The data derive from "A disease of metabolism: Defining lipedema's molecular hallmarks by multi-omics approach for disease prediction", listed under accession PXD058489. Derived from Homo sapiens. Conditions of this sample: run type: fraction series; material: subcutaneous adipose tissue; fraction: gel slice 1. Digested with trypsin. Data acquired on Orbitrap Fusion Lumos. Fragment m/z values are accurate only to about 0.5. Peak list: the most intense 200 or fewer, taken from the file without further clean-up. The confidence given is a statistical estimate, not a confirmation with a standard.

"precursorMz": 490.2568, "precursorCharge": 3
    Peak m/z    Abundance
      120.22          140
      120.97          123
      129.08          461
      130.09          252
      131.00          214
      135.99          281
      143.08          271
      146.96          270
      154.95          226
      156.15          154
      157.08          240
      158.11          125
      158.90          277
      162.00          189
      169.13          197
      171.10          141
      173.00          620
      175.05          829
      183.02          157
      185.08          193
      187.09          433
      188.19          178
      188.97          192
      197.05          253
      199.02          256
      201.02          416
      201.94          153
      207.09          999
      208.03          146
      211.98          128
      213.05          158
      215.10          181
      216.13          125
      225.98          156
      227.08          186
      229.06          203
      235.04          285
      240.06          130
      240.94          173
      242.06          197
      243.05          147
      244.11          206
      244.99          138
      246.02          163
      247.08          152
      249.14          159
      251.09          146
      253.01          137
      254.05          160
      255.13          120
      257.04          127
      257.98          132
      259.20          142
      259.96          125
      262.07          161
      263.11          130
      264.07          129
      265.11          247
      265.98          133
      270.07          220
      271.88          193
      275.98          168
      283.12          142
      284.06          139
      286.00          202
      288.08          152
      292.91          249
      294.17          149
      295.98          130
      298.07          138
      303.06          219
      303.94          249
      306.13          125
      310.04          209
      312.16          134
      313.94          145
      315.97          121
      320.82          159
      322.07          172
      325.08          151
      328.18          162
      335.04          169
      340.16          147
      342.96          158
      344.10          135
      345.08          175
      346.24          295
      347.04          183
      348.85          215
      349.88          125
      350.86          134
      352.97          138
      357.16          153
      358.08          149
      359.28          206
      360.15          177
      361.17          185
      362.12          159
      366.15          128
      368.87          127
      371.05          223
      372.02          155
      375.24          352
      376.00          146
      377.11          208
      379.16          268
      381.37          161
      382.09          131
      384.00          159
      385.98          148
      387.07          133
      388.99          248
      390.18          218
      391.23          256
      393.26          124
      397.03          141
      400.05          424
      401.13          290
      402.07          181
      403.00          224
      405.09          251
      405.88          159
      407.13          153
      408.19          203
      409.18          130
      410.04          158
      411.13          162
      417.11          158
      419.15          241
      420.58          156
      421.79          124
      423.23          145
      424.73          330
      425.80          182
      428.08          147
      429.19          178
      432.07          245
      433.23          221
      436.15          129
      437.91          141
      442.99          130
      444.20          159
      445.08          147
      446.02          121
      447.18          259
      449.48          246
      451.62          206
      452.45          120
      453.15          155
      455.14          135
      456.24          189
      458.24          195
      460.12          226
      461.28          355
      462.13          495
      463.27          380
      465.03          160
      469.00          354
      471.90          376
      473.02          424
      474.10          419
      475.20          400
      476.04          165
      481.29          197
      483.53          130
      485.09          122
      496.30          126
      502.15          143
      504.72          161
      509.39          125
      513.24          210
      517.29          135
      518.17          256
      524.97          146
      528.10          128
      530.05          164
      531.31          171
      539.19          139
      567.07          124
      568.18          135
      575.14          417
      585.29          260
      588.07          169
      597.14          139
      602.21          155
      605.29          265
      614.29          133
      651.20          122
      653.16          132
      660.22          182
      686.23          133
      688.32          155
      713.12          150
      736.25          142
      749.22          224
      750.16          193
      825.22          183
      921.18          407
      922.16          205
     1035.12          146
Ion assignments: 175.05 -> y1 +R; 602.21 -> y5; 749.22 -> y6 +F; 375.24 -> y6++; 921.18 -> y8 +GD; 461.28 -> y8++; 235.04 -> b2 +SF; 322.07 -> b3 +S; 605.29 -> b6 +IIG; 207.09 -> a2; 303.06 -> y2 or b6++; 922.16 -> y8 isotope
First choice: SFSIIGDFQNGKR
Reliability: 0.99
Could also be: -
Modified residues: none | Chemical formula: C65H101N19O20 | Explained intensity: 11% | Bond coverage: 7 of 12 | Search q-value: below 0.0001 | From protein: von Willebrand factor (VWF, P04275) | Protein positions: 69-81 | Measured neutral mass: 1467.749 Da | Order taken from the database: S1-F2, Q9-K12